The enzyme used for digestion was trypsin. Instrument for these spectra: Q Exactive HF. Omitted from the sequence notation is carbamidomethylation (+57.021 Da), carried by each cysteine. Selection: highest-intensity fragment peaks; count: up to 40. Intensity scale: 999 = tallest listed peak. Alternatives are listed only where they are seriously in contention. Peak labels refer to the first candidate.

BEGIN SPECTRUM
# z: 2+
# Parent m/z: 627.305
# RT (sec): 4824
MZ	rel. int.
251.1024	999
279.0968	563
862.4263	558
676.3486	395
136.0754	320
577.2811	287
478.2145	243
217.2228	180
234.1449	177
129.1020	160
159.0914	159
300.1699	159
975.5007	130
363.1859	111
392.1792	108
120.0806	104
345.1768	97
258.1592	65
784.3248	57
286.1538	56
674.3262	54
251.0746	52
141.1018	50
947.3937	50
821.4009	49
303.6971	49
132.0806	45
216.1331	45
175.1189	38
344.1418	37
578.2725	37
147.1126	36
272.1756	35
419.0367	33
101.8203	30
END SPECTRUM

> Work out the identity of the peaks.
[(147.1126, "y1"), (234.1449, "y2"), (363.1859, "y3"), (478.2145, "y4"), (577.2811, "y5"), (676.3486, "y6"), (862.4263, "y7"), (975.5007, "y8"), (279.0968, "b2"), (392.1792, "b3"), (129.1020, "y1-H2O"), (216.1331, "y2-H2O"), (345.1768, "y3-H2O"), (251.1024, "a2"), (258.1592, "int WV-CO"), (272.1756, "int IW-CO"), (286.1538, "int WV"), (300.1699, "int IW"), (344.1418, "int VDE"), (136.0754, "imm Y"), (159.0914, "imm W")]

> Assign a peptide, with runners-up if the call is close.
#1 DYIWVVDESK (confidence 99%)

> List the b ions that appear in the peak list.
b2 and b3.